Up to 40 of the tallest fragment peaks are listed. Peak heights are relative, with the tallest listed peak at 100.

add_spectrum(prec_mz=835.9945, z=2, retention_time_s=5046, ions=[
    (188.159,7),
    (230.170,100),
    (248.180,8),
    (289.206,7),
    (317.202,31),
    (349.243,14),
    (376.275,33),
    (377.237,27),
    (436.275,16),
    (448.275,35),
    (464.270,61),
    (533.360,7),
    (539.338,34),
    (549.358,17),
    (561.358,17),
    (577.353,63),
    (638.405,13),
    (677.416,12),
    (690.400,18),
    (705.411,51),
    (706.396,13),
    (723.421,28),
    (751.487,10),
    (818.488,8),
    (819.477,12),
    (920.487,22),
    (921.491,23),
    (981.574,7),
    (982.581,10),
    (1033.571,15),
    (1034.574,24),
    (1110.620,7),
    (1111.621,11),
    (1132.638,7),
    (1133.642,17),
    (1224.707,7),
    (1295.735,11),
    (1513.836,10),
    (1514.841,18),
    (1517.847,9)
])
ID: (+229.16)-FAIETELVYK(+229.16) 99%
Elemental formula: C74[13C]8H129N13[15N]2O21
Calculated mass: 1669.9697 Da
Precursor mass error: +2.9 ppm
Explained intensity: 46%
Bond coverage: 8 of 9
From protein: ATPase MORC2A (Morc2a, Q69ZX6)
Residues whose order the peaks leave open: T5-E6
Identified fragments:
- y1, 376.275
- y2, 539.338
- y3, 638.405
- y4, 751.487
- y6, 981.574
- y7, 1110.620
- b1, 377.237
- b2, 448.275
- b3, 561.358
- b4, 690.400
- b6, 920.487
- b7, 1033.571
- b8, 1132.638
- a1, 349.243
- a3, 533.360
- whole tag, 230.170
- b6 isotope, 921.491

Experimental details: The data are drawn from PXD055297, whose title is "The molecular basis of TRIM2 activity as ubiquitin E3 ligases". The study's record names Homo sapiens and Mus musculus. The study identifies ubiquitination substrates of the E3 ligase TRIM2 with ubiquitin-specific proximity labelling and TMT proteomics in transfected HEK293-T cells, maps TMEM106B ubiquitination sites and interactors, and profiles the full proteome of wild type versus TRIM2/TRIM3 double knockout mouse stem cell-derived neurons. The sample: method: TMT isobaric labelling, high pH reversed-phase fractionation, nanoLC-MS/MS DDA; fraction: fraction 3. Enzymatic digestion was performed using trypsin. Peptide fragmentation: HCD.